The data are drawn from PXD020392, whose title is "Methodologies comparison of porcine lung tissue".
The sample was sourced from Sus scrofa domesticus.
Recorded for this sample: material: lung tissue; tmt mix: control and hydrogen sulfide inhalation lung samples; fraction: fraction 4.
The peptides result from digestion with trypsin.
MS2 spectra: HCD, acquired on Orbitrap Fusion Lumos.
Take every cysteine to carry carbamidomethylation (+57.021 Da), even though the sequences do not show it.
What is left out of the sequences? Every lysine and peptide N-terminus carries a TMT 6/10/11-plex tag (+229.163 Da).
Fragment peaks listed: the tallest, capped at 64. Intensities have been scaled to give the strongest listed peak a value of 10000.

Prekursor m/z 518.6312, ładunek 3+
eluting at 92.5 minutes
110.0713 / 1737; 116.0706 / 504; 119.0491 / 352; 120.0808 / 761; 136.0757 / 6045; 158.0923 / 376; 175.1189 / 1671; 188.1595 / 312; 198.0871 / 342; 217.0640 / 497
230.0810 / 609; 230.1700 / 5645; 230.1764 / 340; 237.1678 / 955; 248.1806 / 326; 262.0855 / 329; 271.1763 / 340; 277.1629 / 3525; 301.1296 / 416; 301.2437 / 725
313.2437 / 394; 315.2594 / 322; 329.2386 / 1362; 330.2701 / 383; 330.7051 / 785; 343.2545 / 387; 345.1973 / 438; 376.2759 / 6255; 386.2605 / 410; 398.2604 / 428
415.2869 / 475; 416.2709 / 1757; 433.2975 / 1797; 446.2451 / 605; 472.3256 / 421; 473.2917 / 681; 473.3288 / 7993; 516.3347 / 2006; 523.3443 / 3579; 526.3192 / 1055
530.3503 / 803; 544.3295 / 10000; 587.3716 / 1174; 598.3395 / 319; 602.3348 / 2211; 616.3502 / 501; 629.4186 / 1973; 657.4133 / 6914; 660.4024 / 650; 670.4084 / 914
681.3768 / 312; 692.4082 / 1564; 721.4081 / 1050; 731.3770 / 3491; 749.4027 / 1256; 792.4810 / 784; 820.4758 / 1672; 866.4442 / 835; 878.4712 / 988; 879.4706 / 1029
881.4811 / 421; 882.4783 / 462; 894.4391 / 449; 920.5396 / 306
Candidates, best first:
1. VSQLYM[Oxidation]NPK	0.99
Modified residues: oxidation on M6
Formula: C64[13C]8H118N14[15N]2O19S
Explained intensity: 60%
Backbone bonds with an ion: 8 of 8
Observed mass: 1552.872 Da
Peak annotations:
136.0757 imm. Y
230.1700 tag ion
237.1678 y2++
262.0855 internal M[Oxidation]N
301.2437 a1
329.2386 b1
376.2759 y1
398.2604 b2-H2O
416.2709 b2
473.3288 y2
516.3347 a3
526.3192 b3-H2O
544.3295 b3
587.3716 y3
629.4186 a4
657.4133 b4
670.4084 y4-CH4SO
792.4810 a5
820.4758 b5